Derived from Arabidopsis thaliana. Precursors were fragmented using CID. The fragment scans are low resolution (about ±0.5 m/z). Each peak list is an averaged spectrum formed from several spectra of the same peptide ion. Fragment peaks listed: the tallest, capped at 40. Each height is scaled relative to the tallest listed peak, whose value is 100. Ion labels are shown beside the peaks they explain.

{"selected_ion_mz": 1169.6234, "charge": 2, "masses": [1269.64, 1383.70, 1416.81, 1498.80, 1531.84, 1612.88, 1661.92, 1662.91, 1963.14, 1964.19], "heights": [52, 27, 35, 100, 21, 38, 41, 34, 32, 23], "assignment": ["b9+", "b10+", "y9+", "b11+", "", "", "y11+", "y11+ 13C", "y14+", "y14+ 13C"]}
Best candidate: [iTRAQ8plex]-AMGIMNSFINDIFEK[iTRAQ8plex] (prob. 90%)
Modifications: an iTRAQ 8-plex tag on the N-terminus and an iTRAQ 8-plex tag on K15
Molecular formula: C91[13C]14H168N24[15N]2O29S2
Calculated monoisotopic mass: 2337.2322 Da
Share of listed intensity explained: 85%
Stretches of unproven order: M2-I4, M5-N6, S7-I9, I12-K15